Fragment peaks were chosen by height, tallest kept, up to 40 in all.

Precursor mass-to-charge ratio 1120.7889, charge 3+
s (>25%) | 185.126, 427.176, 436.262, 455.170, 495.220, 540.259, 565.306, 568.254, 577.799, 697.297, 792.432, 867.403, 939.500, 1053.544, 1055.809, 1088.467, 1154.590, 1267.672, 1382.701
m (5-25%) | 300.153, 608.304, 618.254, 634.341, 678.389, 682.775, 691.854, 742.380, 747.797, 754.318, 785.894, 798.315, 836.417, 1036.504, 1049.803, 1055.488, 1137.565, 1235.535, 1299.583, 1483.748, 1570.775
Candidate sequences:
#1 MADHLEGLS(+79.97)S(+79.97)DDEETSTDITNFNLEK(+8.01)DR(+10.01) (95%)
PTMs: phosphorylation on S9, phosphorylation on S10, a heavy SILAC label on K26 and a heavy SILAC label on R28
Elemental formula: C118[13C]12H206N30[15N]6O61P2S
Calculated mass: 3359.3545 Da
Protein match: PAX3- and PAX7-binding protein 1 (PAXBP1, Q9Y5B6)
Protein positions: 549-576
Observed mass: 3359.345 Da
Order taken from the database: M1-H4, S9-E14
Peak assignments: 185.126 is y1 | 300.153 is y2 | 427.176 is a4 | 436.262 is y3 | 455.170 is b4 | 495.220 is DHLE internal | 540.259 is a5 | 565.306 is y4 | 568.254 is b5 | 577.799 is y9²⁺ | 634.341 is y10²⁺ | 678.389 is y5 | 691.854 is y11²⁺ | 697.297 is b6 | 742.380 is y12²⁺ | 754.318 is b7 | 785.894 is y13²⁺ | 792.432 is y6 | 836.417 is y14²⁺ | 867.403 is b8 | 939.500 is y7 | 1053.544 is y8 | 1137.565 is y9-NH3 | 1154.590 is y9 | 1267.672 is y10 | 1382.701 is y11 | 1483.748 is y12 | 1570.775 is y13

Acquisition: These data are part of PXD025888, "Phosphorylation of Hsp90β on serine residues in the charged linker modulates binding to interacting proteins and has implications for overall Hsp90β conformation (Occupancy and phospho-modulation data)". Species of origin: Homo sapiens. Recorded on Orbitrap Fusion.